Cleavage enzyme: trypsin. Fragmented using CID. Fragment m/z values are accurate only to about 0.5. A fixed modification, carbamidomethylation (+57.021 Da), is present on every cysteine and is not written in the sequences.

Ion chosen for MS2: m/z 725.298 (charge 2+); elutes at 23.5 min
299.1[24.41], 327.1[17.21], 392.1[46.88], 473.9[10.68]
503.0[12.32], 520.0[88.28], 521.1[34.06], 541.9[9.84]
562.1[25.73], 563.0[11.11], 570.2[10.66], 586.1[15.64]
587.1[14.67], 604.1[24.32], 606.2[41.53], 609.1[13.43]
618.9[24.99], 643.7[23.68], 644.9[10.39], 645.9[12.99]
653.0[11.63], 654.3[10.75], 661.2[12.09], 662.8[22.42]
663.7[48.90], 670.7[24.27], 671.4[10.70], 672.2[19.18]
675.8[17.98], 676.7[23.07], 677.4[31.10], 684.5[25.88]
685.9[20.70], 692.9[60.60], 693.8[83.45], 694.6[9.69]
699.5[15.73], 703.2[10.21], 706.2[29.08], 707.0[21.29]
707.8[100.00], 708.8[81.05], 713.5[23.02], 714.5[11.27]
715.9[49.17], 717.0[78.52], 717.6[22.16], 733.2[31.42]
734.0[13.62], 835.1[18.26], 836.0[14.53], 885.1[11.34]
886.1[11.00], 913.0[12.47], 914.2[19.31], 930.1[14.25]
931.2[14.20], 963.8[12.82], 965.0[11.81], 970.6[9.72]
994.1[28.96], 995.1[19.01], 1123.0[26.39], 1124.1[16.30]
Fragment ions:
mz,ion
392.1,y3
520.0,y4
618.9,y5
733.2,y6
994.1,y8
1123.0,y9
562.1,y9 2+
643.7,y10 2+
327.1,b2
717.0,b5
930.1,b7
503.0,y4-NH3
541.9,a4
715.9,prec-H2O 2+
521.1,y4 M+1
734.0,y6 M+1
995.1,y8 M+1
1124.1,y9 M+1
Ranked matches: {"YYENM[Oxidation]NVQCGR": "firm"}
Backbone bonds with an ion: 7 of 10 | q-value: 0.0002 | Precursor neutral mass: 1448.581 Da | Order taken from the database: N4-M5, C9-R11